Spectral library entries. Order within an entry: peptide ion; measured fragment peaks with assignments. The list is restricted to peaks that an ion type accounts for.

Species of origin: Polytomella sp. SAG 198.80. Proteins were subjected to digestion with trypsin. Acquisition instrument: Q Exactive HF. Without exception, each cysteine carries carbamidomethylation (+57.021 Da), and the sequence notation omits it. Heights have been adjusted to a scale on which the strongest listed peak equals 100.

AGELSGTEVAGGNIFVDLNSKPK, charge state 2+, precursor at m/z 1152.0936
244.16	3	y2
258.11	5	b3
371.19	2	b4
372.26	2	y3
458.22	3	b5
459.29	2	y4
515.25	2	b6
556.30	2	y5-17
573.33	7	y5
598.28	5	b7-18
616.29	2	b7
686.42	18	y6
727.32	13	b8-18
745.33	8	b8
801.44	19	y7
816.41	2	a9
826.39	6	b9-18
844.40	6	b9
897.43	3	b10-18
900.51	10	y8
1030.53	3	b21(2+)
1047.58	29	y9
1160.66	3	y10
1371.73	5	y13-17
1388.75	80	y13
1442.75	16	y14-17
1459.78	100	y14
1558.85	48	y15
1687.88	21	y16
1845.95	19	y18
1932.97	15	y19
Reliability: confident, 99%